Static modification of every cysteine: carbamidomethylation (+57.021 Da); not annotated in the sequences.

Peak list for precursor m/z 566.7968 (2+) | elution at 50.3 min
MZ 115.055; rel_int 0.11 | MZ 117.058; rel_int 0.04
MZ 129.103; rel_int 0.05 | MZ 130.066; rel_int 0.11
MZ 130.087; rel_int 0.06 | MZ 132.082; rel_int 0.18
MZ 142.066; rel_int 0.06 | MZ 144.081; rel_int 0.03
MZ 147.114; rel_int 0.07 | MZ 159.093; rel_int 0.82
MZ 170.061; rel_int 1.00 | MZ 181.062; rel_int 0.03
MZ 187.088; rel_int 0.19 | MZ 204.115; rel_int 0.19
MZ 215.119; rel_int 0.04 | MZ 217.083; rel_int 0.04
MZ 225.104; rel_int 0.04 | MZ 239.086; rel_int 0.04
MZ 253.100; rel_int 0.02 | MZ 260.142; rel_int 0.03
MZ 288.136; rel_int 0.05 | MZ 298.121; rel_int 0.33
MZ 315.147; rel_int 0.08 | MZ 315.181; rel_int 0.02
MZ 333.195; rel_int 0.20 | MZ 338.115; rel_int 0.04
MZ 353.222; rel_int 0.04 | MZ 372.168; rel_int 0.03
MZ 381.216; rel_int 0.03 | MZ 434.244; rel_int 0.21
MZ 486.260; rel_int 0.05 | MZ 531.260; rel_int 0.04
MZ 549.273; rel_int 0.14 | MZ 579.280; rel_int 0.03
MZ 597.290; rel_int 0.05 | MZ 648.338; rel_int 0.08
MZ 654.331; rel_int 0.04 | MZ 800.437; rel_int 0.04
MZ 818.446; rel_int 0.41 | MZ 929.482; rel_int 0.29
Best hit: WQGLVDTWK
ID confidence: 0.99
Modified residues: none
Calculated monoisotopic mass: 1131.5713 Da
Precursor mass error: +6.8 ppm
Bonds covered: 7 of 8
Source protein: Coiled-coil domain-containing protein 180 (CCDC180, Q9P1Z9)
Residues: 344-352
Organism: Homo sapiens
Order not fixed by the main ion series: W1-Q2
Peak assignments:
MZ 115.055; rel_int 0.11; ann ? | MZ 117.058; rel_int 0.04; ann ?
MZ 129.103; rel_int 0.05; ann y1-H2O | MZ 130.066; rel_int 0.11; ann ?
MZ 130.087; rel_int 0.06; ann y1-NH3 | MZ 132.082; rel_int 0.18; ann ?
MZ 142.066; rel_int 0.06; ann ? | MZ 144.081; rel_int 0.03; ann ?
MZ 147.114; rel_int 0.07; ann y1 | MZ 159.093; rel_int 0.82; ann W immonium
MZ 170.061; rel_int 1.00; ann ? | MZ 181.062; rel_int 0.03; ann ?
MZ 187.088; rel_int 0.19; ann ? | MZ 204.115; rel_int 0.19; ann ?
MZ 215.119; rel_int 0.04; ann ? | MZ 217.083; rel_int 0.04; ann int(DT)
MZ 225.104; rel_int 0.04; ann ? | MZ 239.086; rel_int 0.04; ann ?
MZ 253.100; rel_int 0.02; ann ? | MZ 260.142; rel_int 0.03; ann int(TW-CO)
MZ 288.136; rel_int 0.05; ann int(TW) | MZ 298.121; rel_int 0.33; ann b2-NH3
MZ 315.147; rel_int 0.08; ann b2 | MZ 315.181; rel_int 0.02; ann y2-H2O
MZ 333.195; rel_int 0.20; ann y2 | MZ 338.115; rel_int 0.04; ann ?
MZ 353.222; rel_int 0.04; ann ? | MZ 372.168; rel_int 0.03; ann b3
MZ 381.216; rel_int 0.03; ann y6 2+ | MZ 434.244; rel_int 0.21; ann y3
MZ 486.260; rel_int 0.05; ann ? | MZ 531.260; rel_int 0.04; ann y4-H2O
MZ 549.273; rel_int 0.14; ann y4 | MZ 579.280; rel_int 0.03; ann ?
MZ 597.290; rel_int 0.05; ann ? | MZ 648.338; rel_int 0.08; ann y5
MZ 654.331; rel_int 0.04; ann ? | MZ 800.437; rel_int 0.04; ann y7-H2O
MZ 818.446; rel_int 0.41; ann y7 | MZ 929.482; rel_int 0.29; ann y8-NH3

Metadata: organism=Homo sapiens. Protease for the digest: trypsin. For these spectra the fragmentation method was HCD.